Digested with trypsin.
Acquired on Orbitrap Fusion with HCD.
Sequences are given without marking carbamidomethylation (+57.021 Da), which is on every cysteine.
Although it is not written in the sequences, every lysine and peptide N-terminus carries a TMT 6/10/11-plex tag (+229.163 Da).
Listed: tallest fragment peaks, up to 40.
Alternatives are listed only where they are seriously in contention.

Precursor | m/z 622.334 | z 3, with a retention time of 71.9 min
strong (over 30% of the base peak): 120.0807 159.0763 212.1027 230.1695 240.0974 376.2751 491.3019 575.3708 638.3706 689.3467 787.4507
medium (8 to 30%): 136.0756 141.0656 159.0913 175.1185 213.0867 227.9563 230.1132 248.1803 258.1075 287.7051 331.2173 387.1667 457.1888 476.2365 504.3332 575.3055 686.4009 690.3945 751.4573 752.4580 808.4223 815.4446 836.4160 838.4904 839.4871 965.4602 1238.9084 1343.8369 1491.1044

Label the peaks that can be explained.
376.28 [y1], 504.33 [y2], 575.37 [y3], 690.39 [y4], 787.45 [y5], 476.24 [b2], 575.31 [b3], 689.35 [b4], 836.42 [b5], 965.46 [b6], 808.42 [a5], 120.08 [imm. F], 230.17 [whole tag]

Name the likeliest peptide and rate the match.
MDVNFEIPDAQK
Confidence in the match: near certain

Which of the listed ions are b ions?
b2, b3, b4, b5 and b6.

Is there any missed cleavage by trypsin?
There are none.